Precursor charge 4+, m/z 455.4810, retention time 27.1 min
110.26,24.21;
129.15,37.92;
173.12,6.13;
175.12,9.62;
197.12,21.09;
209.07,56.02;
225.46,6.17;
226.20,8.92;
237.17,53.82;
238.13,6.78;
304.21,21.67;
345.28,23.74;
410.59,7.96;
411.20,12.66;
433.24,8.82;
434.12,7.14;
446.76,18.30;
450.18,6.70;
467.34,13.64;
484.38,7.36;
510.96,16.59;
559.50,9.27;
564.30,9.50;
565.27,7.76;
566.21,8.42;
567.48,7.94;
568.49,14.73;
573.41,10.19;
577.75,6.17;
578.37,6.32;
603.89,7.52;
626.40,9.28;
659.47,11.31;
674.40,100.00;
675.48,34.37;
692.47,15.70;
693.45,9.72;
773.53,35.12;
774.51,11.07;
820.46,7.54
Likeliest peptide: ELNKQADSIKQMEER - 0.99
PTMs: none | Calculated monoisotopic mass: 1817.8942 Da | Share of listed intensity explained: 39% | Cleavages seen: 8 of 14 | Precursor neutral mass: 1817.895 Da | Residues the ladder does not order: E1-Q5, S8-I9, Q11-M12
Assigned peaks: 175.12 [y1+]; 304.21 [y2+]; 433.24 [y3+]; 692.47 [y5+]; 820.46 [y6+]; 510.96 [y8++]; 568.49 [y9++]; 603.89 [y10++]; 674.40 [y5-H2O+]; 559.50 [y9-H2O++]; 467.34 [y7++ or b4-H2O+]; 564.30 [y4+ or b10++]; 675.48 [y5-H2O+ 13C]

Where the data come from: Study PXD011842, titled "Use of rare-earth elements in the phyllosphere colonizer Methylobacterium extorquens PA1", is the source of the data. Species of origin: Methylorubrum extorquens PA1. Sample details: strain: PA1; material: bacterial cells. Digest: trypsin. Instrument: Orbitrap Fusion; fragmentation: HCD. Expect fragment mass errors of up to 0.5 m/z.